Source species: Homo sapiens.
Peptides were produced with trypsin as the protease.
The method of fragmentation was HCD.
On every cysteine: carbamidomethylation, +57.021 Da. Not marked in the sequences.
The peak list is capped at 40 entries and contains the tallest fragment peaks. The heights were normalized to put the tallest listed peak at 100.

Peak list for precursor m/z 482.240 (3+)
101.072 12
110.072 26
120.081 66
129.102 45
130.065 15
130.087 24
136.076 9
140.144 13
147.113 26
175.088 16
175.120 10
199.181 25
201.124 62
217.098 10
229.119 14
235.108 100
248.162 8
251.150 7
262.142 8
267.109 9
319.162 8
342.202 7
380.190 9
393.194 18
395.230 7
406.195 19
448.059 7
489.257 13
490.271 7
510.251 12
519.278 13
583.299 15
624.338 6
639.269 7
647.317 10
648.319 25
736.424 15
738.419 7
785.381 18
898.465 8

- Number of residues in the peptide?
  13 residues.

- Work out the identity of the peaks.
  101.072 (imm. Q), 110.072 (imm. H), 120.081 (imm. F), 129.102 (y(1)-18), 130.087 (y(1)-17), 147.113 (y(1)), 201.124 (internal LS), 235.108 (a(2)), 251.150 (internal LH), 262.142 (y(2)), 267.109 (internal HE), 319.162 (y(3)), 393.194 (y(7)^2+), 406.195 (y(4)), 519.278 (y(5)), 583.299 (y(11)-17^2+), 648.319 (y(6)), 785.381 (y(7)), 898.465 (y(8))

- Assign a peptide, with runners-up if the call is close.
  DFQGVLHELSGDK [firm]

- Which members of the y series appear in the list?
  y1, y2, y3, y4, y5, y6, y7 and y8.

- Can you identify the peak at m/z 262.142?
  m/z 262.142 represents y(2), namely the last 2 residues (DK), charge 1+.

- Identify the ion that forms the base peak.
  mz=235.108; ion=a(2); description=the first 2 residues (DF), charge 1+, minus CO

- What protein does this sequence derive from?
  Cilia- and flagella-associated protein 58 (CFAP58, Q5T655), residues 22 to 34.